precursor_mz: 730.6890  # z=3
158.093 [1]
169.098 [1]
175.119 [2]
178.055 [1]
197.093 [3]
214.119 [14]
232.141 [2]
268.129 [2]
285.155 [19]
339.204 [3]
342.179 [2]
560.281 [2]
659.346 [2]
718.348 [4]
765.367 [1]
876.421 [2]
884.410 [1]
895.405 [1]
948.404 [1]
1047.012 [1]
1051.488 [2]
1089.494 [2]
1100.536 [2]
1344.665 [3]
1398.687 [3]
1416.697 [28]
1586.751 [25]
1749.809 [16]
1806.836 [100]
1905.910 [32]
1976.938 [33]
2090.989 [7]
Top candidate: VNAVGYGE[Carbamidomethyl]SRPVADNATAEGR (moderate, 65%); alternatively VNAVGYGESRPVAD[Carbamidomethyl]NATAEGR (very low, 5%); alternatively other (very low, 30%)
The fragments leave the site open.
Measured neutral mass: 2189.045 Da
Peak labels (first sequence): 158.09 y1-NH3+ | 175.12 y1+ | 197.09 b2-NH3+ | 214.12 b2+ | 232.14 y2+ | 268.13 b3-NH3+ | 285.16 b3+ | 342.18 internal NAVG | 718.35 y7+ | 765.37 y14++ | 895.41 y17-NH3++ | 1100.54 y11+ | 1586.75 b15+ | 1749.81 y16+ | 1806.84 y17+ | 1905.91 y18+ | 1976.94 y19+ | 2090.99 y20+

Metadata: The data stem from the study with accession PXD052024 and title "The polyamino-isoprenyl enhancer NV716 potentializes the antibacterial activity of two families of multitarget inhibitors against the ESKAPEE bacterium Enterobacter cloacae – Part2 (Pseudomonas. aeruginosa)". Species of origin: Pseudomonas aeruginosa BWHPSA046. Sample details: strain: PAO1; material: total cell lysate; extract: streptavidin enrichment of desthiobiotin-clicked proteins. The protein sample was treated with trypsin for digestion. The peptides were measured on Q Exactive Plus. Multiply charged fragments may be listed at their singly charged m/z, since the data were charge-deconvoluted.